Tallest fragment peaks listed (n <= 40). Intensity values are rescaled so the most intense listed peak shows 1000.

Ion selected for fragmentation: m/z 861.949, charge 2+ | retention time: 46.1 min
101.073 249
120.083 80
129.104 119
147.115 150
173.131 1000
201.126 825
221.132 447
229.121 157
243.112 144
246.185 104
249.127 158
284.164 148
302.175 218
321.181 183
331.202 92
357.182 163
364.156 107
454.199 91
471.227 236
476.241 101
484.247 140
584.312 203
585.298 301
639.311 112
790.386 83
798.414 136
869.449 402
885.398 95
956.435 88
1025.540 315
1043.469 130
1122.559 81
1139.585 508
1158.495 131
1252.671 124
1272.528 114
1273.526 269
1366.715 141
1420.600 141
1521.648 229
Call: DLQNLNGVANVTYSSK
Confidence: 99%
Lower-ranked matches: -
PTMs: none
Theoretical neutral mass: 1721.8584 Da
Explained intensity: 55%
Bond coverage: 11 of 15
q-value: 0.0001
Precursor neutral mass: 1721.883 Da
Order not shown by the fragments: D1-L2, G7-V8, N10-V11
Labelled peaks: 101.07 (Imm-Q) | 129.10 (y1-H2O+) | 147.12 (y1+) | 201.13 (a2+) | 229.12 (b2+) | 243.11 (int QN) | 321.18 (y3+) | 357.18 (b3+) | 454.20 (b4-NH3+) | 471.23 (b4+) | 484.25 (y4+) | 584.31 (b5+) | 585.30 (y5+) | 798.41 (y7+) | 869.45 (y8+) | 1025.54 (y10+) | 1122.56 (y11-NH3+) | 1139.59 (y11+) | 1252.67 (y12+) | 1366.72 (y13+)

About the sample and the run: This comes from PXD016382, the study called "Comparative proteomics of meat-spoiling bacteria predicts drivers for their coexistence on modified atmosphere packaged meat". Recorded for this sample: material: bacterial cells; medium: meat simulation medium; time: exponential growth phase. The protease used was trypsin. Instrument: Q Exactive HF-X (fragmentation by HCD).